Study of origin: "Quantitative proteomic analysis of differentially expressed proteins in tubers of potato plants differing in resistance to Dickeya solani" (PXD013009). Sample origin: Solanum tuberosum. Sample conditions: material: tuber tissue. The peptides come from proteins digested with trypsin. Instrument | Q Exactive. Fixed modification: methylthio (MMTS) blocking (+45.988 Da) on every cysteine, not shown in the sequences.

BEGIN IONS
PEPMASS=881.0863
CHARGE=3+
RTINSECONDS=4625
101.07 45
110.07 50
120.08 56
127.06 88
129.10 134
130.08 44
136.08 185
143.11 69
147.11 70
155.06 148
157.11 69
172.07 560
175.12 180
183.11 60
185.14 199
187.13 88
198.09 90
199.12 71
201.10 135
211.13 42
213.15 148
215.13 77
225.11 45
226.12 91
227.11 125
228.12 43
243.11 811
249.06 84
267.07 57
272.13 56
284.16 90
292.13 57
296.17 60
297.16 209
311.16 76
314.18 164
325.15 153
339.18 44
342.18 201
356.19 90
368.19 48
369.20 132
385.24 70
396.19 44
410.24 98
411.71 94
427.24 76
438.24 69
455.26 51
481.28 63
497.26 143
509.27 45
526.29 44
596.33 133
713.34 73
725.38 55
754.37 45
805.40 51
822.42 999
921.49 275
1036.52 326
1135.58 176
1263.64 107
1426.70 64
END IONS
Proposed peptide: GNAVLAEAEDGSTYQVDVPEVQGHR
Probability: 99%
Precursor mass error: -1.7 ppm; Bonds covered: 13 of 24; Source protein: Selenium-binding protein (LOC102600424, M1BUB0); Organism: Solanum tuberosum; Observed mass: 2640.237 Da
Fragment matches:
immonium Q: 101.07
immonium H: 110.07
immonium Y: 136.08
b2: 172.07
y1: 175.12
b3: 243.11
internal-YQ: 292.13
b4: 342.18
y3: 369.20
y7 2+: 411.71
b5-NH3: 438.24
y4: 497.26
b6-NH3: 509.27
y5: 596.33
y7-NH3: 805.40
y7: 822.42
y8: 921.49
y9: 1036.52
y10: 1135.58
y11: 1263.64
y12: 1426.70